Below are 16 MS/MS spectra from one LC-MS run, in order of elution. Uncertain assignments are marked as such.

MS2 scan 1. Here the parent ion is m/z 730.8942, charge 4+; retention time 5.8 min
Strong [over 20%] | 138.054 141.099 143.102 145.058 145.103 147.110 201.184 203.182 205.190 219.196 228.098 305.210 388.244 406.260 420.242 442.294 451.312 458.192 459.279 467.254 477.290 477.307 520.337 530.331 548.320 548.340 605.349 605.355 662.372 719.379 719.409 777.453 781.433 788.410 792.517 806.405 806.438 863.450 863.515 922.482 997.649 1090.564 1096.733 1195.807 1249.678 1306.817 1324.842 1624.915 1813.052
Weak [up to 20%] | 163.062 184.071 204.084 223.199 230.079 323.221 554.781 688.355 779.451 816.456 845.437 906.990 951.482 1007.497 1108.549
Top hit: (itraq8)-TAAGGGSGSGTSTANDEVVNK(itraq8)K(itraq8)
Estimated confidence: firm
Alternative assignments: none
Protein match: 26S proteasome non-ATPase regulatory subunit 2 homolog (Ahy_A03g015199, A0A445E060)
Interpreted peaks:
intact tag: 305.210
b1: 406.260
y1: 451.312
b2-H2O: 459.279
b2: 477.290
a3: 520.337
b3-H2O: 530.331
b3: 548.340
b4: 605.355
b5: 662.372
b6: 719.409
y8^2+: 777.453
b7-H2O: 788.410
b7: 806.438
b8-H2O: 845.437
b8: 863.450
y10^2+: 863.515
y3: 997.649
b10: 1007.497
b11-H2O: 1090.564
y4: 1096.733
b11: 1108.549
y5: 1195.807
y6-H2O: 1306.817
y6: 1324.842
y11: 1813.052

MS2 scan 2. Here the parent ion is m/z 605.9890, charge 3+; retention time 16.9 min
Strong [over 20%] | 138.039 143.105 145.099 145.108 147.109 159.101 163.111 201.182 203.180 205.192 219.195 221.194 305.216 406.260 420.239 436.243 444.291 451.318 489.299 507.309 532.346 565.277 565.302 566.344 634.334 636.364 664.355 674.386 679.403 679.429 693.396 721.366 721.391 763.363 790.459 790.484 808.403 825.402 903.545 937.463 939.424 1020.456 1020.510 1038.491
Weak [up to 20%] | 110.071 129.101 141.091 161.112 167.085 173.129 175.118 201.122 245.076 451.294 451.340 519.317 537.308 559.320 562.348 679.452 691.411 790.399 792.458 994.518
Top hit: (itraq8)-MEVGSETVIDK(itraq8)
Estimated confidence: firm
Alternative assignments: none
Interpreted peaks:
y1: 451.318
a2: 537.308
b2: 565.302
y2: 566.344
a3: 636.364
b3: 664.355
y3: 679.429
b4: 721.391
b5-H2O: 790.399
b5: 808.403
b6: 937.463
b7-H2O: 1020.510
b7: 1038.491

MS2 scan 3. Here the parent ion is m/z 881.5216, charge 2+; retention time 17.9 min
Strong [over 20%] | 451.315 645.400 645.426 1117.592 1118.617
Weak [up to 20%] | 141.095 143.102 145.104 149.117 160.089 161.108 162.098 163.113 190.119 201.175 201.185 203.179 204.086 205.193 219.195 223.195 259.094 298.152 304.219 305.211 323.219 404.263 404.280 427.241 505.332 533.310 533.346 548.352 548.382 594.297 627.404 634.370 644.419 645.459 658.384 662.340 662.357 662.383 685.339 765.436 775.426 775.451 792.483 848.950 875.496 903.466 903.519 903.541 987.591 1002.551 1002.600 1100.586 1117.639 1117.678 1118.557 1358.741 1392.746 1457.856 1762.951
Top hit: (itraq8)-VEEIQVDPPK(itraq8)
Estimated confidence: firm
Alternative assignments: none
Protein match: Enoyl reductase (ER) domain-containing protein (Ahy_B03g067562, A0A445A7D5)
Interpreted peaks:
int. EE: 259.094
intact tag: 305.211
b1: 404.280
y1: 451.315
a2: 505.332
y2: 548.382
a3: 634.370
y3: 645.426
b3: 662.357
b4: 775.451
b5: 903.519
y6: 987.591
b7-NH3: 1100.586
b7: 1117.592
y9: 1358.741

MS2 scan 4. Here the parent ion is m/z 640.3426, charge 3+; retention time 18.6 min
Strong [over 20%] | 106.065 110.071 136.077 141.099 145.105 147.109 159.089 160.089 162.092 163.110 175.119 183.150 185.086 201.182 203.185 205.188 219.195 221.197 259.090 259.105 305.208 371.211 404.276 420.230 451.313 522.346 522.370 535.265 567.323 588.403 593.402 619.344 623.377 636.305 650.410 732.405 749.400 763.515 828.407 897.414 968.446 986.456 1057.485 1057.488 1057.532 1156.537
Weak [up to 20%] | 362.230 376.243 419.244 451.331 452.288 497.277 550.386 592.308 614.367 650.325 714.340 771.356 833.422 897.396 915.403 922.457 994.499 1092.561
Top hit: (itraq8)-FDM(ox)GGSAAVLGAAK(itraq8)
Estimated confidence: firm
Alternative assignments: none
Interpreted peaks:
y1: 451.313
b1: 452.288
y2: 522.346
y3: 593.402
y4: 650.410
b3: 714.340
b4: 771.356
b6-H2O: 897.414
b6: 915.403
b7-CH4SO: 922.457
b7-H2O: 968.446
b7: 986.456
b8: 1057.488
b9-CH4SO: 1092.561
b9: 1156.537

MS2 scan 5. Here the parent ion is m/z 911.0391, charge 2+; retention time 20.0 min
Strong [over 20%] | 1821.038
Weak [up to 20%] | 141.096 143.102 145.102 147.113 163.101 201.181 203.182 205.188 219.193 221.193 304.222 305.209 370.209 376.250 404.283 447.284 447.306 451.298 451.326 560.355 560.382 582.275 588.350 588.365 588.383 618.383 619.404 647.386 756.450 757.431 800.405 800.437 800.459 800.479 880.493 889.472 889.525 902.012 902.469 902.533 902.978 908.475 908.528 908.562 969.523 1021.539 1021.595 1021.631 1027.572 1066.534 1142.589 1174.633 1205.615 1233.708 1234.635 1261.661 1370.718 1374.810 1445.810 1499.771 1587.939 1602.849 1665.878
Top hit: (itraq8)-AALSFNIPDHK(itraq8)
Estimated confidence: firm
Alternative assignments: none
Protein match: Mitochondrial outer membrane protein porin (Ahy_A01g001510, A0A445ENH5)
Interpreted peaks:
b1: 376.250
b2: 447.284
y1: 451.326
b3: 560.382
y2: 588.383
y4: 800.459
prec-H2O^2+: 902.012
b6: 908.528
b7: 1021.595
y6: 1027.572
y7: 1174.633
y8: 1261.661
b10: 1370.718
y10: 1445.810
prec: 1821.038

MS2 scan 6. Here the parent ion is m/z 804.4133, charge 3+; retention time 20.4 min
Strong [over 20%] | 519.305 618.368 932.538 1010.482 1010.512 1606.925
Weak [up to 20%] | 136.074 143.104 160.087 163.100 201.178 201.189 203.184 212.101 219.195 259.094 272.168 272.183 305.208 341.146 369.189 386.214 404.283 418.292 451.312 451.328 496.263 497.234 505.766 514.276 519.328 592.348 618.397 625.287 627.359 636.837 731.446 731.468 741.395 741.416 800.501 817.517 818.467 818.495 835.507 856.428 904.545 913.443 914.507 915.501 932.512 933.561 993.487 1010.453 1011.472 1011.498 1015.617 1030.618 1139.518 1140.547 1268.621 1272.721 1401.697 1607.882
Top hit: (itraq8)-VDVLSNPNEEPGDNLQNPR
Estimated confidence: firm
Alternative assignments: none
Protein match: Protein CROWDED NUCLEI (Ahy_A01g003313, A0A445ESX2)
Interpreted peaks:
int. NP: 212.101
int. EE: 259.094
y2: 272.168
int. PNE: 341.146
y3-NH3: 369.189
y3: 386.214
b1: 404.283
y4-H2O: 496.263
y9-NH3^2+: 497.234
y4: 514.276
b2: 519.305
b3: 618.368
y5: 627.359
b4: 731.468
y6: 741.395
b5: 818.495
y7: 856.428
a6: 904.545
y8: 913.443
b6-H2O: 914.507
b6-NH3: 915.501
b6: 932.538
y9-NH3: 993.487
y9: 1010.512
b10: 1401.697

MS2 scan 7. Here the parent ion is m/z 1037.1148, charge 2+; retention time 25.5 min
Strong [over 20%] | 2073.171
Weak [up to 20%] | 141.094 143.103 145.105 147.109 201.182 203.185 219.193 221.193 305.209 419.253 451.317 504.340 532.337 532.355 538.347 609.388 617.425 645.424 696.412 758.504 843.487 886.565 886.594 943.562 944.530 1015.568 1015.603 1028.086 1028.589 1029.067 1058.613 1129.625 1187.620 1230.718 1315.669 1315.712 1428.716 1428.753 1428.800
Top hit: (itraq8)-NLILQGDATFSASK(itraq8)
Estimated confidence: firm
Alternative assignments: none
Interpreted peaks:
intact tag: 305.209
b1: 419.253
y1: 451.317
a2: 504.340
b2: 532.337
y2: 538.347
y3: 609.388
a3: 617.425
b3: 645.424
y4: 696.412
b4: 758.504
y5: 843.487
b5: 886.565
y6: 944.530
y7: 1015.568
prec-H2O^2+: 1028.086
prec-NH3^2+: 1028.589
b7: 1058.613
y9: 1187.620
y10: 1315.669
y11: 1428.753
prec: 2073.171

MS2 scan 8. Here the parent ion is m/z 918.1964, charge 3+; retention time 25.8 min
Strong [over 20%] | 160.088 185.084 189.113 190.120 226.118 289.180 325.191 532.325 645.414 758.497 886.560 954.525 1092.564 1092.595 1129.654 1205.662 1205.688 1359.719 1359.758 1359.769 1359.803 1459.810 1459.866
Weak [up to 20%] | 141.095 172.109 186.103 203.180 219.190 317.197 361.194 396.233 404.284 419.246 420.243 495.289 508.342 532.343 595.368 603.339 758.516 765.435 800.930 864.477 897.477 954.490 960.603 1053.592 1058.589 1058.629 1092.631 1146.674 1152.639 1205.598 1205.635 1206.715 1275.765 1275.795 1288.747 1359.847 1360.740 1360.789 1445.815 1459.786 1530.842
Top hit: (itraq8)-VGSQSTIDLPQVAVVGSQSSGK(itraq8)
Estimated confidence: good
Alternative assignments: none
Interpreted peaks:
y3-H2O^2+: 289.180
int. PQV: 325.191
b1: 404.284
y2: 508.342
y3: 595.368
y10-H2O^2+: 603.339
y13-H2O^2+: 765.435
b6: 864.477
y6: 897.477
y7: 954.525
y8: 1053.592
b8: 1092.595
y9: 1152.639
b9: 1205.662
y10-H2O: 1205.688
y13-NH3: 1530.842

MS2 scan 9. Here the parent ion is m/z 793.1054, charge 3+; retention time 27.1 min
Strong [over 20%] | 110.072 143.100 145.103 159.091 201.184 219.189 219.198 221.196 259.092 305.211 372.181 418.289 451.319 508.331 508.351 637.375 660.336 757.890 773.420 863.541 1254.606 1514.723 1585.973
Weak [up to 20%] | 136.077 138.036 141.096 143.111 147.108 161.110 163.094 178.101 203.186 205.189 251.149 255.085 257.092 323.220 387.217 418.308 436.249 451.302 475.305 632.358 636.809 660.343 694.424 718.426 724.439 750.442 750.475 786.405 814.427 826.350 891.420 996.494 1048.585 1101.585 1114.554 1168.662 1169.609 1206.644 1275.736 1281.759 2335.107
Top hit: (itraq8)-IC(cam)YVLYPGDELIEGK(itraq8)
Estimated confidence: good
Alternative assignments: none
Protein match: Alpha-1,4 glucan phosphorylase (Ahy_B03g062503, A0A444ZUG6)
Interpreted peaks:
imm Y: 136.077
intact tag: 305.211
b1: 418.289
y1: 451.319
y2: 508.331
y3: 637.375
y4: 750.475
y5: 863.541
b10: 1514.723

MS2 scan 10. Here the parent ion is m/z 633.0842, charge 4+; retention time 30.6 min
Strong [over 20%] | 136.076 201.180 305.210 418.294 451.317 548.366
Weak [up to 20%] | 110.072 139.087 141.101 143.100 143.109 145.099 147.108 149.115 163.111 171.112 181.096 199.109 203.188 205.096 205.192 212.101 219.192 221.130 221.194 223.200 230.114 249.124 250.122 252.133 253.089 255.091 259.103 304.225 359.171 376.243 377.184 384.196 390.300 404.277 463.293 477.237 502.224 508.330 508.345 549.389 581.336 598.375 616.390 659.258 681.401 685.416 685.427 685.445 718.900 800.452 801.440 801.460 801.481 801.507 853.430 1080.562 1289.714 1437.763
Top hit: (itraq8)-IPTANYEFGATFIDHPK(itraq8)
Estimated confidence: firm
Alternative assignments: none
Interpreted peaks:
imm H: 110.072
imm Y: 136.076
int. PT-CO: 171.112
int. PT-H2O: 181.096
int. PT: 199.109
int. FG: 205.096
int. GAT-H2O: 212.101
int. TF-CO: 221.130
int. GAT: 230.114
int. TF: 249.124
intact tag: 305.210
a1: 390.300
b1: 418.294
y1: 451.317
int. TFID: 477.237
y2: 548.366
y7^2+: 581.336
b3-H2O: 598.375
b3: 616.390
y3: 685.427
y10^2+: 718.900
y4: 800.452
b5: 801.481
y9: 1289.714

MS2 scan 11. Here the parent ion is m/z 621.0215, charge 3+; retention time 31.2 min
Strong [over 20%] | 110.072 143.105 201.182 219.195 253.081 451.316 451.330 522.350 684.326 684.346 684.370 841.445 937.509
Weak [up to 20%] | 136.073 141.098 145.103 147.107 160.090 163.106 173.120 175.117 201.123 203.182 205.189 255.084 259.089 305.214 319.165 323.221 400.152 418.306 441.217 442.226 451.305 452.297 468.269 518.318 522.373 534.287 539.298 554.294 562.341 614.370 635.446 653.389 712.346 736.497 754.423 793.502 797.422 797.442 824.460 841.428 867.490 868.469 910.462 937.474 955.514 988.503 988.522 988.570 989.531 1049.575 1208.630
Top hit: (itraq8)-YTDIASLGTLAK(itraq8)
Estimated confidence: firm
Alternative assignments: none
Interpreted peaks:
imm Y: 136.073
intact tag: 305.214
y1: 451.316
b1: 468.269
y2: 522.350
y3: 635.446
b3: 684.346
y4: 736.497
y5: 793.502
b4: 797.442
b5: 868.469
b6-H2O: 937.509
b6: 955.514
b9-H2O: 1208.630

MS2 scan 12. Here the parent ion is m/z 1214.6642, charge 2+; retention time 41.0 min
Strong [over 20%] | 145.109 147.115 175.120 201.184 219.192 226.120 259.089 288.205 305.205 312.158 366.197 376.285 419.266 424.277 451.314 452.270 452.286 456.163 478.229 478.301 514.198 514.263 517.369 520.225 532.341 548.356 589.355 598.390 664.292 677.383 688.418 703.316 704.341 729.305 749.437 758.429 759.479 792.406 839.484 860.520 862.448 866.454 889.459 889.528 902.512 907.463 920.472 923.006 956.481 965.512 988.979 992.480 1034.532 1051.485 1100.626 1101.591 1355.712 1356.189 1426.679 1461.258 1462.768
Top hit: (itraq8)-NIGVATPTLQEWTDFK(itraq8)
Estimated confidence: good
Alternative assignments: none
Protein match: Isochorismatase-like domain-containing protein (Ahy_A09g046471, A0A445BQ14)
Interpreted peaks:
y1: 451.314
b2: 532.341
b3: 589.355
y2: 598.390
b4: 688.418
b5: 759.479
b6: 860.520
y12-NH3^2+: 862.448

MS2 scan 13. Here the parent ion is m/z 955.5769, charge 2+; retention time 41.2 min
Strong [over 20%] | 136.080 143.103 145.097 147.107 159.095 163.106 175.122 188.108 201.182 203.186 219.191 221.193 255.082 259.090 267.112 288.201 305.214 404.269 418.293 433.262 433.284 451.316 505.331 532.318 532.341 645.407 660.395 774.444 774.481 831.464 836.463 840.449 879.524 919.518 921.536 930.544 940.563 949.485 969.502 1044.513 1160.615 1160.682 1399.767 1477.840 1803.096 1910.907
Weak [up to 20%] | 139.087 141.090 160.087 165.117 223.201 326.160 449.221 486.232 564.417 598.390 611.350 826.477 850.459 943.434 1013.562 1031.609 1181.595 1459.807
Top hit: (itraq8)-QVLEGSLEWLK(itraq8)
Estimated confidence: good
Alternative assignments: none
Interpreted peaks:
intact tag: 305.214
y1: 451.316
b2: 532.341
b4: 774.481
y4: 879.524
b7: 1031.609
b10: 1459.807
y10: 1477.840

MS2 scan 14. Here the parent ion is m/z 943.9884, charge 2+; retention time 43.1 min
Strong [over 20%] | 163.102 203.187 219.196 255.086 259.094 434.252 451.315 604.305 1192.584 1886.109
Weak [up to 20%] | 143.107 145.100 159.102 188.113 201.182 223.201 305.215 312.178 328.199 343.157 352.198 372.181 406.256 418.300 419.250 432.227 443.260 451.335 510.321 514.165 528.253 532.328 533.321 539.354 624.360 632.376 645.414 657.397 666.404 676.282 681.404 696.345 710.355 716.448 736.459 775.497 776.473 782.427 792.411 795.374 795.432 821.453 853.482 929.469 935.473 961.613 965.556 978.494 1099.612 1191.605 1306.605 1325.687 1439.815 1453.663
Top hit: (itraq8)-EFDVYFPMLEHR
Estimated confidence: good
Alternative assignments: none
Interpreted peaks:
intact tag: 305.215
y2: 312.178
a1: 406.256
b1: 434.252
b3: 696.345
b4: 795.432
y7: 929.469
prec-NH3^2+: 935.473
y9: 1191.605
y10: 1306.605

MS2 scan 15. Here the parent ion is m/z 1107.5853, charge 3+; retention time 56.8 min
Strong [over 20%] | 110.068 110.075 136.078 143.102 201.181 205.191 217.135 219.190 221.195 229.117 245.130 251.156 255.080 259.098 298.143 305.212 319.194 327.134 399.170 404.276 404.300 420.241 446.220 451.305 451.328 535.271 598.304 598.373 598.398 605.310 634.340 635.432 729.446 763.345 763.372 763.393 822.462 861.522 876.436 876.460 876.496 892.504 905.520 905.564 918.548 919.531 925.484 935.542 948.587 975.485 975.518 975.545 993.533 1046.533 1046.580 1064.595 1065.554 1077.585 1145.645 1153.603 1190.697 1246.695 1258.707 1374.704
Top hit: (itraq8)-VTGM(ox)LLEMDQTEVLHLLESPEALK(itraq8)
Estimated confidence: good
Alternative assignments: none
Protein match: Polyadenylate-binding protein (Ahy_B10g103251, A0A444X3D0)
Interpreted peaks:
imm H: 110.068
b1: 404.276
y3: 635.432
b5: 822.462
y5: 861.522
b6: 935.542
b7-H2O: 1046.580
b7: 1064.595
y7: 1077.585
b10-CH4SO: 1374.704

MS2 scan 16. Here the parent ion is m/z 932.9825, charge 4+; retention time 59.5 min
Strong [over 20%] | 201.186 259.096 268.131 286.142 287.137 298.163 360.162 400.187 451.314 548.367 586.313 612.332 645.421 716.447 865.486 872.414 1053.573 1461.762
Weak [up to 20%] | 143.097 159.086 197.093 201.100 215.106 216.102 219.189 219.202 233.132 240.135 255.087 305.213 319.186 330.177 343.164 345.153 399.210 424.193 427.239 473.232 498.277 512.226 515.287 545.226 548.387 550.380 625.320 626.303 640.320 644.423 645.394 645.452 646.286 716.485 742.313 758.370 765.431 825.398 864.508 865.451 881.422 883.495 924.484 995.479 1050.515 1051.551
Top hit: (ac)-ATANPFDLLGDDAEDPSQQLAAAEAM(ox)AAAVAPPK(itraq8)
Estimated confidence: tentative
Alternative assignments: none
Interpreted peaks:
b2-H2O: 197.093
b2: 215.106
b3-H2O: 268.131
b3: 286.142
int. TAN: 287.137
intact tag: 305.213
b4: 400.187
y1: 451.314
y2: 548.367
b6-H2O: 626.303
y3: 645.421
y4: 716.447
b7-NH3: 742.313
b8: 872.414

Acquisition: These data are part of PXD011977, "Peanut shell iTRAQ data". Source organism: Arachis hypogaea. Sample conditions: run type: fraction series; material: shell; extract: high-pH reversed-phase peptide fraction; itraq channels: mixed treatment conditions. Proteolytic enzyme: trypsin. Instrument = TripleTOF 5600.